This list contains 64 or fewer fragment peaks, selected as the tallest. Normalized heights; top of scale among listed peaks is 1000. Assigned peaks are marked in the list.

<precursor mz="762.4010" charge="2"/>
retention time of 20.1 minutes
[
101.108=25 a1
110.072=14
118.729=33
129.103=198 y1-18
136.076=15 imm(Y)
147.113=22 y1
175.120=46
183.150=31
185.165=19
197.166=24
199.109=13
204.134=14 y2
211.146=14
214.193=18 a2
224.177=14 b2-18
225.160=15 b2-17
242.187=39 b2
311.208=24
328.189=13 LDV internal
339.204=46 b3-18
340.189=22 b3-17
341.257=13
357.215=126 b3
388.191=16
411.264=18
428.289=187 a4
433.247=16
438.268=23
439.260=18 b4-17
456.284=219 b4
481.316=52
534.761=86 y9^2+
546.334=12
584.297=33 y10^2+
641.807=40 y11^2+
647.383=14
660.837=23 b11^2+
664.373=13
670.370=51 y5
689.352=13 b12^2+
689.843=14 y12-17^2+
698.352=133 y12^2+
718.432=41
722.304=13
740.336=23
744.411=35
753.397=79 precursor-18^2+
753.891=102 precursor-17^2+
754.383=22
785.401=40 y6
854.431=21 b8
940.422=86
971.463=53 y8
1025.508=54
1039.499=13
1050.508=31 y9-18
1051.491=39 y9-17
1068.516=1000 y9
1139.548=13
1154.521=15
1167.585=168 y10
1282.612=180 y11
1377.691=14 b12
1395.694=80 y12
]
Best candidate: KLDVPGEDRFYGK
Conf.: very strong
Alternative assignments: -
Mods: none
Formula: C69H106N18O21
Error: +6.2 ppm
Share of listed intensity explained: 82%
Bonds covered: 9 of 12
Neutral mass: 1522.787 Da

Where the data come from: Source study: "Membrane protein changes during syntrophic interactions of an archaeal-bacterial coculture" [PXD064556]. The study covers Nitratidesulfovibrio vulgaris str. Hildenborough and Methanococcus maripaludis S2. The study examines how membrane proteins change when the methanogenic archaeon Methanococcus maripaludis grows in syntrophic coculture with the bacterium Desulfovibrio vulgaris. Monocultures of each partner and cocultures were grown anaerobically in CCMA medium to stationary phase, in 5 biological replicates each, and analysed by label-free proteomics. The peptides result from digestion with trypsin. Instrument used: Orbitrap Exploris 480. Fragmentation used: HCD.